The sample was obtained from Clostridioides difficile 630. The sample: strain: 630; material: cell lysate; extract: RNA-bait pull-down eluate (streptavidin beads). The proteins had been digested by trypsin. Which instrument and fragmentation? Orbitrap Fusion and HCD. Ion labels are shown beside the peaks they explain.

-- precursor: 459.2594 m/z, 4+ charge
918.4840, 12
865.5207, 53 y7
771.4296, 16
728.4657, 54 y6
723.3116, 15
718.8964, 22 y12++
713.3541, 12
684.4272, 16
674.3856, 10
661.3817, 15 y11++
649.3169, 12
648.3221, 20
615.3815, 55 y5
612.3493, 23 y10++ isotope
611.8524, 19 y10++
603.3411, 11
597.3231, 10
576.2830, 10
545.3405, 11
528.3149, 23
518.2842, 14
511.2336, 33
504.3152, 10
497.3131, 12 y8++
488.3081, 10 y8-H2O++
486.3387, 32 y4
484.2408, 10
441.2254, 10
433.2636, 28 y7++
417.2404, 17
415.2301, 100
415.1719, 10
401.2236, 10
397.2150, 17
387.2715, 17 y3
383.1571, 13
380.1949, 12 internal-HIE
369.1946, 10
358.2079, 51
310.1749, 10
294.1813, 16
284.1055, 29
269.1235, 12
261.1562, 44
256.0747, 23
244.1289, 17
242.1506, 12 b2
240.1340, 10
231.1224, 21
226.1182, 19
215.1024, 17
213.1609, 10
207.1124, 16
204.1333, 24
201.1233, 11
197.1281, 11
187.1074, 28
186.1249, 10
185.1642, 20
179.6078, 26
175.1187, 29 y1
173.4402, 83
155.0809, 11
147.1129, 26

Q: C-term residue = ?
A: R = arginine.

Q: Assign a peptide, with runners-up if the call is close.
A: LQGVDVNDKHIEVIVR
Chance of being right: 99%